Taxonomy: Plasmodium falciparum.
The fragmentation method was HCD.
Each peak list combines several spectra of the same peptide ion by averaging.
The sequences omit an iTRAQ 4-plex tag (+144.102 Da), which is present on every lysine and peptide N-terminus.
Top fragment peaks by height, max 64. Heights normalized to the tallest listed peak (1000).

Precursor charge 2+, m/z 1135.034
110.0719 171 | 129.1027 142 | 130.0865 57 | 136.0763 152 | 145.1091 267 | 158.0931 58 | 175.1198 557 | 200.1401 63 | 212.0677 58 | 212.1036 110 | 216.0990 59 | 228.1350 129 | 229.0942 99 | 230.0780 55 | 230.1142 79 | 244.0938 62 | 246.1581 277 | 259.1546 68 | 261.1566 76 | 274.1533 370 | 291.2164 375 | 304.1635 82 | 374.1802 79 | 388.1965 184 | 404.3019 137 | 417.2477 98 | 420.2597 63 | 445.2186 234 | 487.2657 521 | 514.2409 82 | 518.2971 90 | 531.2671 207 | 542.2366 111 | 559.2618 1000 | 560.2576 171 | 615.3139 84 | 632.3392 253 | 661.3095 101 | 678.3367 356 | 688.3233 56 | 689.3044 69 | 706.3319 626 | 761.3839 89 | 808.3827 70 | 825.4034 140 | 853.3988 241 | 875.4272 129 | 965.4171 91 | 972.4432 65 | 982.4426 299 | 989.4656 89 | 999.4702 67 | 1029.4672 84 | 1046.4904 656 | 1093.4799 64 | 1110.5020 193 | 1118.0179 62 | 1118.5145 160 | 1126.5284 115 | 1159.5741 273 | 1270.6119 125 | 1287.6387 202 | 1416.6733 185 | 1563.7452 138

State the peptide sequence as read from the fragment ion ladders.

Precursor m/z 1135.034, charge 2+, neutral mass 2268.053 Da.

From a start of water plus a proton (19.018), the y ions read from the C-terminal end:
y1 175.1198: +156.1020 = R
y2 304.1635: +129.0437 = E
y3 417.2477: +113.0842 = L/I
y4 518.2971: +101.0494 = T
y5 632.3392: +114.0421 = N
y6 761.3839: +129.0447 = E
y7 875.4272: +114.0433 = N
y8 989.4656: +114.0384 = N
y9 1046.4904: +57.0248 = G
y10 1159.5741: +113.0837 = L/I
y11 1287.6387: +128.0646 = Q
y12 1416.6733: +129.0346 = E
y13 1563.7452: +147.0719 = F
From the final y ion to the full peptide (MH+): 705.32 = a gap (residues unknown)

b series (read from the N-terminus; start 1.007, a proton):
b1 274.1533: +273.1460 = E with the terminal +144.10
b2 388.1965: +114.0432 = N
b3 445.2186: +57.0221 = G
b4 559.2618: +114.0432 = N
b5 706.3319: +147.0701 = F
b6 853.3988: +147.0669 = F
b7 982.4426: +129.0438 = E
b8 1110.5020: +128.0594 = Q

Sequence matched: ENGNFFEQIGNNENTLER (theoretical mass 2268.053 Da). The mass differences alone cannot distinguish L from I.

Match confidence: 99%
Peaks accounted for: y1 = 175.1198 | y2 = 304.1635 | y3 = 417.2477 | y4 = 518.2971 | y5 = 632.3392 | y6 = 761.3839 | y7 = 875.4272 | y8 = 989.4656 | y9 = 1046.4904 | y10 = 1159.5741 | y11 = 1287.6387 | y12 = 1416.6733 | y13 = 1563.7452 | b1 = 274.1533 | b2 = 388.1965 | b3 = 445.2186 | b4 = 559.2618 | b5 = 706.3319 | b6 = 853.3988 | b7 = 982.4426 | b8 = 1110.5020 | y1-NH3 = 158.0931 | y5-NH3 = 615.3139 | y8-NH3 = 972.4432 | y9-NH3 = 1029.4672 | y11-NH3 = 1270.6119 | b4-NH3 = 542.2366 | b5-H2O = 688.3233 | b5-NH3 = 689.3044 | b7-NH3 = 965.4171 | b8-NH3 = 1093.4799 | a1 = 246.1581 | a4 = 531.2671 | a5 = 678.3367 | a6 = 825.4034 | p-NH3 2+ = 1126.5284 | int. NT = 216.0990 | int. NN = 229.0942 | int. NE = 244.0938 | cleaved tag = 145.1091 | b4 isotope = 560.2576